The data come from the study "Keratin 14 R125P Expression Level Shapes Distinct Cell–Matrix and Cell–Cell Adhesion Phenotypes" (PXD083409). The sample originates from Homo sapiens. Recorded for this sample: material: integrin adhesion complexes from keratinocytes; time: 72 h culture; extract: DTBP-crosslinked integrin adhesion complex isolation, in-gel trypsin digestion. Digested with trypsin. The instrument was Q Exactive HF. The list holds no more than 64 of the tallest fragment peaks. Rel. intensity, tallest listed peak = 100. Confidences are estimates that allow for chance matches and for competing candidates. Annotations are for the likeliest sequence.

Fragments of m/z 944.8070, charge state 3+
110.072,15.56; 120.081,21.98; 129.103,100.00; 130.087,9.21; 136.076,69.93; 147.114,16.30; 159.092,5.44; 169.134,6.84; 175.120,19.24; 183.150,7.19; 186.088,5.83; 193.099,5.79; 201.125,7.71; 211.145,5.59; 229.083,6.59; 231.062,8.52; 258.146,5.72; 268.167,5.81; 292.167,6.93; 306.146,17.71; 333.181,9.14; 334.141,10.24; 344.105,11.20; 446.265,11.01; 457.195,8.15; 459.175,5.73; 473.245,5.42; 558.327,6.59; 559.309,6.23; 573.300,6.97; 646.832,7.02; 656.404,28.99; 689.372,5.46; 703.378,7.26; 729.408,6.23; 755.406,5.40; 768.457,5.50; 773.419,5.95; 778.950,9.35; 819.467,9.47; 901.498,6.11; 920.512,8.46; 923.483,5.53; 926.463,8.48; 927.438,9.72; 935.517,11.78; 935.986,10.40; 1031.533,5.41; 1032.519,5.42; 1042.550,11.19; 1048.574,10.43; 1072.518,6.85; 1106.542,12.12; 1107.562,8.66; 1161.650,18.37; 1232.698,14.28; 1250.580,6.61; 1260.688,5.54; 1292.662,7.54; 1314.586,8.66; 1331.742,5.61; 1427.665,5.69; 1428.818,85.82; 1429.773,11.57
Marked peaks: Imm-H (110.07), Imm-F (120.08), y1-18 (129.10), y1-17 (130.09), Imm-Y (136.08), y1 (147.11), y2-18 (292.17), b8(2+) (473.25), b10(2+) (573.30), b11(2+) (646.83), b12(2+) (703.38), y10-64 (1250.58), b11 (1292.66), y10 (1314.59), y11 (1427.67)
Peptide matches:
#1 RKPVEGYDISFLITNFHTEQM[+15.9949]YK (prob. 0.90)
Modifications: oxidation on M21 | Formula: C129H194N32O38S | Precursor mass error: +1.4 ppm | Cleavages seen: 6 of 22 | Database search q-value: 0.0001 | Source protein: Actin-related protein 2/3 complex subunit 4 (ARPC4, P59998) | Measured neutral mass: 2831.399 Da | Stretches of unproven order: R1-D8, I9-S10, T14-Y22